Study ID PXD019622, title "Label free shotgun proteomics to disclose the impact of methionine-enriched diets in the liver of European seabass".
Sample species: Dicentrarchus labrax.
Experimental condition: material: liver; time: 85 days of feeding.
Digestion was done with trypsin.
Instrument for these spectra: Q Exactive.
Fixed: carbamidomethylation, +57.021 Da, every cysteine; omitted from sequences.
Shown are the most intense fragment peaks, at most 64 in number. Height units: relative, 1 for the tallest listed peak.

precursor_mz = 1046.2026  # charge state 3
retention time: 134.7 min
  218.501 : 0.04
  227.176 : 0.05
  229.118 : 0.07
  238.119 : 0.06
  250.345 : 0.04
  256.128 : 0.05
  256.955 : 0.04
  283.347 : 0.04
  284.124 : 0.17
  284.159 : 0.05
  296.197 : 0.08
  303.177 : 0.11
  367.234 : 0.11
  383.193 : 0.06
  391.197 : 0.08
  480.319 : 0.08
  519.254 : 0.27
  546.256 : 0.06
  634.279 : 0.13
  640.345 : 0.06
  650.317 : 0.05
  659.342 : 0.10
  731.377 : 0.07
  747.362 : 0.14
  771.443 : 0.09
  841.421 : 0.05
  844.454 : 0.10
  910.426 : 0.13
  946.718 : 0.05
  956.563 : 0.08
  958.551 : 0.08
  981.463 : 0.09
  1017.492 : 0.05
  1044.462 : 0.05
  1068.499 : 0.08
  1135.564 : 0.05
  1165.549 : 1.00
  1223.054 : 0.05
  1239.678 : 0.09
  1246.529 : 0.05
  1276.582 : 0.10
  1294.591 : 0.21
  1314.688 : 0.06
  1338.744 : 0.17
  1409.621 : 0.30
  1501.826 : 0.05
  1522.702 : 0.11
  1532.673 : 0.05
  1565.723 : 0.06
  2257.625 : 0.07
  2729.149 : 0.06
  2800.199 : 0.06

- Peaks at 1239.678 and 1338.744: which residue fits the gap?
  Subtraction gives 99.066, which matches the residue mass of valine (V) (99.068).

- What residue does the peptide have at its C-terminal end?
  Arginine, written R.

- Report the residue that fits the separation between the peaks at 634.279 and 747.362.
  Taking the difference yields 113.083, in agreement with leucine or isoleucine (L/I), residue mass 113.084.

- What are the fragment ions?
    303.177 y2
  519.254 y4
  634.279 y5
  747.362 y6
  910.426 y7
  981.463 y8
  1068.499 y9
  1165.549 y10
  1294.591 y11
  1409.621 y12
  1522.702 y13
  771.443 b7
  956.563 b9
  1239.678 b12
  1338.744 b13
  1276.582 y11-H2O
  367.234 b4-H2O
  480.319 b5-H2O
  640.345 b6-H2O
  227.176 int(LI)
  229.118 int(ID)
  238.119 int(PSA-H2O)
  256.128 int(PSA)
  284.124 int(PAD)
  383.193 int(PADV)
  546.256 int(PADVY)
  659.342 int(PADVYL)

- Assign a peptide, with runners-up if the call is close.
  VALTLCLGKPADVYLIDEPSAYLDSEQR (very strong, 99%)

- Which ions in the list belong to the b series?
  b7, b9, b12 and b13.

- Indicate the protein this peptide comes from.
  ATP-binding cassette sub-family E member 1 (abce1, A0A8C4DTH6), residues 470 to 497.